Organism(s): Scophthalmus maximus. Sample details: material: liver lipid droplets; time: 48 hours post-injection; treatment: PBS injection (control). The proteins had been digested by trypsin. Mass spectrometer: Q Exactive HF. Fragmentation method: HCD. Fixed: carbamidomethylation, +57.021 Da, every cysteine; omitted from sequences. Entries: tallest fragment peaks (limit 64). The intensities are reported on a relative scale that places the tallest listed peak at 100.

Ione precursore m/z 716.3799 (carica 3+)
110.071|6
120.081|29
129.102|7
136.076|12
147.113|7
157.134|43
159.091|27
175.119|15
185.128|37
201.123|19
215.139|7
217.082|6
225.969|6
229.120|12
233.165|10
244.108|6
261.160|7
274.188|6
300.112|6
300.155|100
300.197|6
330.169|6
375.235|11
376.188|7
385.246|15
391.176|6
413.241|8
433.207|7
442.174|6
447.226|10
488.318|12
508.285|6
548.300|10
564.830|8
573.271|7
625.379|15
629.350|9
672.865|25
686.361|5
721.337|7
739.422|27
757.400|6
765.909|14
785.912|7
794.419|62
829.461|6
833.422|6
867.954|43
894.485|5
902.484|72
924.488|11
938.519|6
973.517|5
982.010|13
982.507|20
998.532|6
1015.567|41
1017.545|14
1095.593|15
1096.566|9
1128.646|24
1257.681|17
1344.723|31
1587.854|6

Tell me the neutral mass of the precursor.
2146.118 Da. Working: subtract the proton mass 1.00728 from the m/z, then multiply by 3.

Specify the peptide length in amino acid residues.
18 residues in total.

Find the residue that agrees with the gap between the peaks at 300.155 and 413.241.
The gap is 113.086, which matches leucine or isoleucine (L/I), residue mass 113.084.

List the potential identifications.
{"LADLFGWSELIYNHLTVR": "99%"}

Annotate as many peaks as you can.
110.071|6 [H immonium]
120.081|29 [F immonium]
129.102|7 [none]
136.076|12 [Y immonium]
147.113|7 [none]
157.134|43 [a2]
159.091|27 [W immonium]
175.119|15 [y1]
185.128|37 [b2]
201.123|19 [int(TV)]
215.139|7 [int(LT)]
217.082|6 [int(SE)]
225.969|6 [none]
229.120|12 [int(DL)]
233.165|10 [int(LF-CO)]
244.108|6 [int(GW)]
261.160|7 [int(LF)]
274.188|6 [y2]
300.112|6 [none]
300.155|100 [b3]
300.197|6 [none]
330.169|6 [int(SEL)]
375.235|11 [y3]
376.188|7 [int(DLF)]
385.246|15 [a4]
391.176|6 [int(FGW)]
413.241|8 [b4]
433.207|7 [int(DLFG)]
442.174|6 [none]
447.226|10 [int(ADLF)]
488.318|12 [y4]
508.285|6 [y8(2+)]
548.300|10 [none]
564.830|8 [y9(2+)]
573.271|7 [none]
625.379|15 [y5]
629.350|9 [y10(2+)]
672.865|25 [y11(2+)]
686.361|5 [none]
721.337|7 [none]
739.422|27 [y6]
757.400|6 [y12-NH3(2+)]
765.909|14 [y12(2+)]
785.912|7 [y13-NH3(2+)]
794.419|62 [y13(2+)]
829.461|6 [none]
833.422|6 [none]
867.954|43 [y14(2+)]
894.485|5 [none]
902.484|72 [y7]
924.488|11 [y15(2+)]
938.519|6 [none]
973.517|5 [none]
982.010|13 [y16(2+)]
982.507|20 [y16(2+) iso1]
998.532|6 [y8-NH3]
1015.567|41 [y8]
1017.545|14 [none]
1095.593|15 [none]
1096.566|9 [none]
1128.646|24 [y9]
1257.681|17 [y10]
1344.723|31 [y11]
1587.854|6 [none]